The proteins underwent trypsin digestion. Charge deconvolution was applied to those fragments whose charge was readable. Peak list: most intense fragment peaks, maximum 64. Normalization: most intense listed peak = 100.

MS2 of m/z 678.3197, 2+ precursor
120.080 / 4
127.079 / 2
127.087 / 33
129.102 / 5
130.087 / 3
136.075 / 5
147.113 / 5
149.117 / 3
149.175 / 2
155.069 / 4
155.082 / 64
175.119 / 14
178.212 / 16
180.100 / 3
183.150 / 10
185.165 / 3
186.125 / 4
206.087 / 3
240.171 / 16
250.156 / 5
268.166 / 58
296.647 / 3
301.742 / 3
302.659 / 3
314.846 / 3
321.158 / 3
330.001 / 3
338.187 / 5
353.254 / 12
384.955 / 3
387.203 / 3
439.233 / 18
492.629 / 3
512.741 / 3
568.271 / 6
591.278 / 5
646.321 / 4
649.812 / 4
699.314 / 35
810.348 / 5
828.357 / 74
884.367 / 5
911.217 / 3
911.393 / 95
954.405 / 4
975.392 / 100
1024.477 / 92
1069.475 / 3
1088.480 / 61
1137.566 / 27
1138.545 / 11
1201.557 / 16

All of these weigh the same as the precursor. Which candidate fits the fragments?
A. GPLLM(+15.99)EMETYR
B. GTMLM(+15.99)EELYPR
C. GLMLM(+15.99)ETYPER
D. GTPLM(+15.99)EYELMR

A
For the b and y ions, the match counts are 12 for A, 2 for B, 2 for C and 2 for D.

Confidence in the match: 0.99
Marked peaks:
175.119	y1
338.187	y2
439.233	y3
568.271	y4
699.314	y5
828.357	y6
975.392	y7
1088.480	y8
1201.557	y9
649.812	y10++
155.082	b2
268.166	b3
321.158	y2-NH3
810.348	y6-H2O
911.393	y7-CH4SO
1024.477	y8-CH4SO
1137.566	y9-CH4SO
250.156	b3-H2O
127.087	a2
240.171	a3
646.321	precursor-CH4SO++
136.075	imm Y